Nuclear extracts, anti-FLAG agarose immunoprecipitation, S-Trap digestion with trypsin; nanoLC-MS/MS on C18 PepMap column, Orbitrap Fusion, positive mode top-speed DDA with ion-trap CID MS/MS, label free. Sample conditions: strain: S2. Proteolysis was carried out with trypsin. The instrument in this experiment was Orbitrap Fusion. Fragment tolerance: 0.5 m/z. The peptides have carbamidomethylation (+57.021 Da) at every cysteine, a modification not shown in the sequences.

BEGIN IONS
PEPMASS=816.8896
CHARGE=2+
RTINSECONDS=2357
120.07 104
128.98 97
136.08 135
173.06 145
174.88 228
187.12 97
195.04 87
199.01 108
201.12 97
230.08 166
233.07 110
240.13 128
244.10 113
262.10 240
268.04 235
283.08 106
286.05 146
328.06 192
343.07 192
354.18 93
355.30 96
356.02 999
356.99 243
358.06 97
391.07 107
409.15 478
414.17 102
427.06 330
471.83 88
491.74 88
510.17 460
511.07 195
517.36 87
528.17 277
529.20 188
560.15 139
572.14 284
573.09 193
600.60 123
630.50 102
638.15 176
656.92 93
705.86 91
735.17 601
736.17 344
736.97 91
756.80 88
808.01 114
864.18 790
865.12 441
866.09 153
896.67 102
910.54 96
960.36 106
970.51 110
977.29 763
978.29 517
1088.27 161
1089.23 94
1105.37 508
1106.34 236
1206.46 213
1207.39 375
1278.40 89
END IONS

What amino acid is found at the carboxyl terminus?
Residue: arginine (R).

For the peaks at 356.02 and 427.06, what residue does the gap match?
Between the peaks lies a gap of 71.04, matching alanine (A), for which the residue mass is 71.04.

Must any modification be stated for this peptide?
Yes - cyclisation to pyroglutamate on the N-terminus.

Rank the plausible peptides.
(-17.03)-QMLATQLEYYFSR - very high, 99%

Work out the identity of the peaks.
356.02,b3
864.18,y6
977.29,y7
735.17,y5
978.29,y7 13C
1105.37,y8
409.15,y3
510.17,b5-H2O
865.12,y6 13C
1207.39,b10-NH3
736.17,y5 13C
427.06,b4
572.14,y4
528.17,b5
356.99,b3 13C
262.10,y2
1106.34,y8 13C
174.88,y1
1206.46,y9
328.06,a3
638.15,b6-H2O
136.08,imm Y
808.01,precursor-H2O++
391.07,y3-H2O
960.36,y7-NH3
120.07,imm F

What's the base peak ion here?
m/z 356.02, ion b3, the first 3 residues (QML), charge 1+.

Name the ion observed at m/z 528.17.
The peak at m/z 528.17 is assigned to b5, which represents the first 5 residues (QMLAT), charge 1+.

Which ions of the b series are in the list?
b3, b4 and b5.

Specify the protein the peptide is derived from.
La-related protein Larp4B (Larp4B, Q9I7T7, Drosophila melanogaster), residues 270 to 282.